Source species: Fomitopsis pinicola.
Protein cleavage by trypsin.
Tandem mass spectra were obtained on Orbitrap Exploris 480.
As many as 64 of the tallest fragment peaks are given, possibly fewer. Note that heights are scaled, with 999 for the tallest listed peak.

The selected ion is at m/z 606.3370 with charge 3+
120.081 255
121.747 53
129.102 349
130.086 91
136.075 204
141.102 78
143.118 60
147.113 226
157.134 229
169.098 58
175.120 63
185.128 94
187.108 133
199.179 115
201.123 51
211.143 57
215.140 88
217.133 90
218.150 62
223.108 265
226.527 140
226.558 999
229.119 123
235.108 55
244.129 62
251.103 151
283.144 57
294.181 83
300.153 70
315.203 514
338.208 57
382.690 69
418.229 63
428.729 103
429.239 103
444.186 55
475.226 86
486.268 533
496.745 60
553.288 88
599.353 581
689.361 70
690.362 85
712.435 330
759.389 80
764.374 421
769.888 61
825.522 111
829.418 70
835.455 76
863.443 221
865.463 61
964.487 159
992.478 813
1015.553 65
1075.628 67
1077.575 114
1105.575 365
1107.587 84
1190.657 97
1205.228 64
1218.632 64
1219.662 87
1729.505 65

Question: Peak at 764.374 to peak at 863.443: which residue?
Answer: Spacing 99.069 -> valine (V), residue mass 99.068.

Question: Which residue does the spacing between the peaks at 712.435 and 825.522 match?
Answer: Between the peaks lies a gap of 113.087, matching leucine or isoleucine (L/I), for which the residue mass is 113.084.

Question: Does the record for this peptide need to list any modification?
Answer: No, nothing to report.

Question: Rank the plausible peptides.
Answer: YFRPAEVELLLGNPAK [confident, 99%]

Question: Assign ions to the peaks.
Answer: 120.081 immonium F, 129.102 y1-H2O, 130.086 y1-NH3, 136.075 immonium Y, 141.102 PA-CO internal, 147.113 y1, 169.098 PA internal, 201.123 y2-NH3, 218.150 y2, 229.119 EV internal, 283.144 a2, 300.153 AEV internal, 315.203 y3, 382.690 b6++, 486.268 y5, 496.745 b8++, 553.288 b9++, 599.353 y6, 712.435 y7, 764.374 b6, 825.522 y8, 863.443 b7, 964.487 a8, 992.478 b8, 1077.575 a9, 1105.575 b9

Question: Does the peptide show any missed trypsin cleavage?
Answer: None present.

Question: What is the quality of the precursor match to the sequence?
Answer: Calculated m/z 606.3367 implies an error of +0.5 ppm.

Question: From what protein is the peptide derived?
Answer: GDP-mannose 4,6-dehydratase (FOMPIDRAFT_1122381, S8EB76, Fomitopsis schrenkii), residues 330 to 345.